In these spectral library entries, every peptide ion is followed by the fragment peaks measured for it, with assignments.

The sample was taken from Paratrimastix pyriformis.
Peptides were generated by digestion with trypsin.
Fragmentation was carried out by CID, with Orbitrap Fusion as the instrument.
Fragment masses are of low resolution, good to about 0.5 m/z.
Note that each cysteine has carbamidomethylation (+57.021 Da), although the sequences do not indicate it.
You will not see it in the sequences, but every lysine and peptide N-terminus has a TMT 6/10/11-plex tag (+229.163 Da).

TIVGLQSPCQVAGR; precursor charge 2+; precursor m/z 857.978
287.20 7
299.35 4
303.28 9 a1 or y3
331.25 29 b1
386.03 5
400.18 6
416.40 11 a2
426.48 5
443.56 5
444.36 53 b2
497.38 4
515.36 8 a3
530.34 4 y5
543.38 43 b3
544.21 3 b3 isotope
555.30 4
559.29 8
561.40 4
586.26 5
600.40 42 b4
685.50 11 a5
690.25 6 y6
706.85 10
712.72 4
713.50 28 b5
714.88 9
726.42 4
730.24 6
746.38 5
750.21 5
759.99 4
770.20 5
776.94 4
778.06 3
787.25 43 y7
788.05 5
792.37 9
797.39 5
801.16 4
805.02 5
808.75 4
812.44 21
813.40 9
821.93 3
823.47 4 b6-H2O
825.42 5
827.69 4
830.40 8
831.45 4
832.48 4
833.27 7
834.81 12
835.93 19
836.95 7
837.57 6
838.71 5
840.00 18
841.61 45 b6
842.76 4 b6 isotope
843.55 4
846.24 9
849.07 87 p-H2O 2+
850.44 4
870.68 6
874.42 64 y8
875.51 5 y8 isotope
892.93 3
910.56 6 b7-H2O
911.46 5 b7-H2O isotope
928.59 32 b7
984.50 8 y9-H2O
985.49 18 y9-NH3
1002.60 46 y9
1006.70 8
1007.57 4
1030.22 4
1074.35 4
1112.53 3
1115.54 22 y10
1129.56 5
1155.64 5 y11-NH3
1172.70 100 y11
1173.69 13 y11 isotope
1185.82 5 b9
1190.06 4
1271.90 74 y12
1273.56 4
1313.86 7 b10
1384.86 38 y13
1385.69 6 y13 isotope
1412.89 7 b11
1483.83 4 b12
1485.90 17
1524.87 5
1540.75 7
1556.91 28
1558.03 22
1559.01 9
1559.77 5
1560.92 10
Assignment confidence: 99%

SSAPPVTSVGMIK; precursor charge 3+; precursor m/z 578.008
230.28 3
279.10 2
286.60 2
292.92 1
301.13 2
330.34 2
335.20 2
343.25 2
375.32 3
376.30 66 y1
377.23 6 y1 isotope
384.89 2 b6 2+
388.81 2
426.52 2
432.23 3 y6 2+
432.95 1
435.43 3 b7 2+
460.81 20
469.69 16 b8-H2O 2+
471.10 2
473.36 7
474.42 2
475.27 6 b3
478.59 5
482.69 3
488.33 2
489.38 39 y2
490.34 3 y2 isotope
491.13 1
504.75 2
510.50 2
513.39 1
514.32 3
516.83 7
517.76 2
518.49 3
519.29 76 b9-H2O 2+
520.10 6
521.57 1
526.47 1
527.71 2
528.39 31 b9 2+
529.66 1
533.71 2
545.97 43
547.75 2
548.71 2
549.82 1
556.21 9
556.92 85 b10 2+
559.23 2
560.03 3
562.02 4
563.71 4
564.62 1
566.00 14
567.41 2
568.69 2
569.37 4
571.49 4
572.32 2
589.29 2
606.95 10
620.35 18 y3
621.21 4 y3 isotope
622.32 59 b11 2+
623.58 1
651.49 1
652.40 2
654.21 2
659.38 4 y4-H2O
660.33 1 y4-H2O isotope
666.03 2
669.25 1
669.87 2
672.96 3
676.33 3
677.44 66 y4
678.95 100 b12 2+
684.06 2
689.24 2
692.67 3
723.10 1
733.88 1
739.40 1
762.46 1
764.99 2
768.45 5 b6
776.35 1
788.05 1
800.88 1
812.72 2
845.03 1
867.43 2
869.52 4 b7
925.67 1
938.59 5
999.52 1
1000.51 1
1112.70 2
Assignment confidence: 99%